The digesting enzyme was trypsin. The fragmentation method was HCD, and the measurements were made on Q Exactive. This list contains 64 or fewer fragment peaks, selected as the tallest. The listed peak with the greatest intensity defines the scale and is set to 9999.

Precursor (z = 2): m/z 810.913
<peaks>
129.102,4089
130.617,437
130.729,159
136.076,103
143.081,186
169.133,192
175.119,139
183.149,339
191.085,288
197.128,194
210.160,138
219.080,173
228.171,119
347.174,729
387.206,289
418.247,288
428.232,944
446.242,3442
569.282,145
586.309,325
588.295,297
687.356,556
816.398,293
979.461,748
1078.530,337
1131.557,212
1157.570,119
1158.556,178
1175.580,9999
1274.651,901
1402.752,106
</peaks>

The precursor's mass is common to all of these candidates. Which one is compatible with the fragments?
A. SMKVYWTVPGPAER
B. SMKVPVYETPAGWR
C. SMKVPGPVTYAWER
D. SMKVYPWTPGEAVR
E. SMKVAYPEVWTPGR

It is B, SMKVPVYETPAGWR. Counting the matched b and y ions gives 8 for A, 13 for B, 9 for C, 8 for D and 8 for E.

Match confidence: 0.99
Fragment annotation: 175.12 y1 | 586.31 y5 | 687.36 y6 | 816.40 y7 | 979.46 y8 | 1078.53 y9 | 1175.58 y10 | 588.30 y10++ | 1274.65 y11 | 1402.75 y12 | 219.08 b2 | 347.17 b3 | 446.24 b4 | 569.28 y5-NH3 | 1157.57 y10-H2O | 1158.56 y10-NH3 | 428.23 b4-H2O | 191.09 a2 | 418.25 a4 | 169.13 internal VP-CO | 197.13 internal VP | 228.17 internal KV | 136.08 imm. Y